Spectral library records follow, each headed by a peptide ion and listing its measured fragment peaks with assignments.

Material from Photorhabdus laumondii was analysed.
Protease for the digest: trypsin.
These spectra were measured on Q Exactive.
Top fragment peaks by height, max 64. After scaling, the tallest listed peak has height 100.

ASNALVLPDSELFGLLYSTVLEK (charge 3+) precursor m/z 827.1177
- 1414.725; 8 = b(14)+
- 1382.800; 8 = y(12)+
- 1269.710; 31 = y(11)+
- 1210.639; 7 = b(12)+
- 1122.643; 52 = y(10)+
- 1097.553; 10 = b(11)+
- 1065.622; 13 = y(9)+
- 972.504; 17
- 962.524; 8 = y(17)++
- 954.529; 10
- 952.536; 53 = y(8)+
- 910.448; 6
- 906.481; 13 = y(16)++ isotope
- 905.976; 8 = y(16)++
- 897.510; 14
- 859.420; 22
- 841.446; 10
- 839.451; 94 = y(7)+
- 831.422; 8
- 746.333; 13
- 689.312; 12 = int. PDSELF
- 676.389; 44 = y(6)+
- 669.395; 20 = b(7)+
- 655.328; 9
- 652.370; 14 = b(7)-NH3+
- 624.374; 7
- 589.357; 17 = y(5)+
- 556.310; 36 = b(6)+
- 542.245; 27 = int. PDSEL
- 539.284; 19 = b(6)-NH3+
- 538.302; 9 = b(6)-H2O+
- 528.321; 6 = a(6)+
- 524.233; 9
- 514.252; 10
- 511.280; 9
- 488.308; 14 = y(4)+
- 457.240; 31 = b(5)+
- 440.210; 11 = b(5)-NH3+
- 439.231; 7 = b(5)-H2O+
- 429.251; 9 = a(5)+
- 429.162; 19 = int. PDSE
- 423.274; 36
- 412.216; 12
- 411.150; 8
- 405.264; 48
- 389.238; 23 = y(3)+
- 387.253; 100
- 371.261; 10
- 369.243; 72
- 353.251; 7
- 351.232; 21
- 344.157; 34 = b(4)+
- 341.248; 6
- 318.181; 7 = int. LFG
- 316.163; 9 = a(4)+
- 300.119; 8 = int. PDS
- 299.171; 8 = int. NAL
- 284.196; 8 = int. ALV
- 276.156; 13 = y(2)+
- 273.119; 23 = b(3)+
- 258.145; 11 = y(2)-H2O+
- 213.160; 8 = int. LV
- 213.087; 7 = int. PD
- 185.165; 7 = int. LV-CO
How sure: 0.99